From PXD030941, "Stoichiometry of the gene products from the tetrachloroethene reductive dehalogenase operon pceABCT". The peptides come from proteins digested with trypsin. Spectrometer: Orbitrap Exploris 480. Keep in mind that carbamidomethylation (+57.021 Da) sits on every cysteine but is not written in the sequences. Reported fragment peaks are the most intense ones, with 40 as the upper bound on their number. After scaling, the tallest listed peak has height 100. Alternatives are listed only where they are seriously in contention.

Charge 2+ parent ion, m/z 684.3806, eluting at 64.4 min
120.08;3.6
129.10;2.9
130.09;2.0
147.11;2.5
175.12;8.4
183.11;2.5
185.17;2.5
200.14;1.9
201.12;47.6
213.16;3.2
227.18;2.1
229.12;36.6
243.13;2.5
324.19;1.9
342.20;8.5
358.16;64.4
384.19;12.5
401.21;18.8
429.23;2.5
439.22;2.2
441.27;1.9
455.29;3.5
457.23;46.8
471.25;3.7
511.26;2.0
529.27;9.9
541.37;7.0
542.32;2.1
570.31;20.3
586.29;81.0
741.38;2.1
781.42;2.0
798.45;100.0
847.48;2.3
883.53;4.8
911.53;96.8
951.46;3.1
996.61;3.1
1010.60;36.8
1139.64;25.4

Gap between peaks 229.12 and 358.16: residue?
The two peaks differ by 129.04; this matches glutamate (E), residue mass 129.04.

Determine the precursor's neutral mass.
Result 1366.747 Da; calc: (m/z − 1.00728) × 2.

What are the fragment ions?
175.12 y1 | 401.21 y3 | 529.27 y4 | 586.29 y5 | 798.45 y7 | 911.53 y8 | 1010.60 y9 | 1139.64 y10 | 229.12 b2 | 358.16 b3 | 457.23 b4 | 570.31 b5 | 384.19 y3-NH3 | 511.26 y4-H2O | 781.42 y7-NH3 | 439.22 b4-H2O | 201.12 a2 | 429.23 a4 | 542.32 a5 | 185.17 VI-CO internal | 213.16 VI internal | 227.18 IL internal | 243.13 IE internal | 324.19 IEV-H2O internal | 342.20 IEV internal | 455.29 IEVI internal

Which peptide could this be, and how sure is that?
1. DIEVILVGQPER (0.99)

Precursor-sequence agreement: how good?
The calculated m/z is 684.3801, so the error is +0.7 ppm.

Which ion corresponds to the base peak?
m/z 798.45: y7, the last 7 residues (LVGQPER), charge 1+.

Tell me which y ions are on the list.
y1, y3, y4, y5, y7, y8, y9 and y10.

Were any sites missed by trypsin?
Missed sites: 0.